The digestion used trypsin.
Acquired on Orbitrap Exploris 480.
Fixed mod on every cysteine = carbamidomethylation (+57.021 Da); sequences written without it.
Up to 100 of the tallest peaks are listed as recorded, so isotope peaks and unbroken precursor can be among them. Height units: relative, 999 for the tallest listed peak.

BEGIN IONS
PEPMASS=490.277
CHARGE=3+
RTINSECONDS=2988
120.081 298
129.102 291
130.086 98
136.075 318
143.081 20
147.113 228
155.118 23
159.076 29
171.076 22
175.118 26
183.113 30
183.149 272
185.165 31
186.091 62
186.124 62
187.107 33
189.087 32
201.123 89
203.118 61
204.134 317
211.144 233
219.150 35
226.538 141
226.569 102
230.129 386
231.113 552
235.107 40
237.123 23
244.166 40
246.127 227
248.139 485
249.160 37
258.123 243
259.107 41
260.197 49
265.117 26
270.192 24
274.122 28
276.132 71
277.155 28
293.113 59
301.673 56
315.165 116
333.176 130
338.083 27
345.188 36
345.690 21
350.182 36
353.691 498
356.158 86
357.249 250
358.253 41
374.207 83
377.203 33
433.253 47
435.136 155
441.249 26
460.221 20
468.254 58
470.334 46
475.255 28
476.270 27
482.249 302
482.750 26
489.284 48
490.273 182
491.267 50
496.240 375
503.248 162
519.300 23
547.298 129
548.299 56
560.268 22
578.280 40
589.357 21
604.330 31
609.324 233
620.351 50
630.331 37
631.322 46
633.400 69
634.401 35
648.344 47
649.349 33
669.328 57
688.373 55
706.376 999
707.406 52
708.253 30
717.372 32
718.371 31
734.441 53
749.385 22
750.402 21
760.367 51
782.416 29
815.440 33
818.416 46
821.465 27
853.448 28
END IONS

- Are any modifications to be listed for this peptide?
  No, there is none to report.

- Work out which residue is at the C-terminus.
  That is lysine (K).

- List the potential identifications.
  RIYGGTSTYLPIK (prob. 0.99)

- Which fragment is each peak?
  y1 147.113 | y2 260.197 | y3 357.249 | y4 470.334 | y5 633.400 | y6 734.441 | y7 821.465 | b2 270.192 | b3 433.253 | b5 547.298 | b6 648.344 | y1-H2O 129.102 | y1-NH3 130.086 | b6-H2O 630.331 | b6-NH3 631.322 | b7-H2O 717.372 | b8-H2O 818.416 | a5 519.300 | a6 620.351 | p^3 490.273 | imm Y 136.075 | y3 isotope 358.253 | b5 isotope 548.299 | y5 isotope 634.401 | b6 isotope 649.349
Looks chimeric with: QFPLYEGK [z=2] - y2 204.134 | b2 276.132 | y3 333.176 | y4 496.240 | y5 609.324 | y6 706.376 | y7 853.448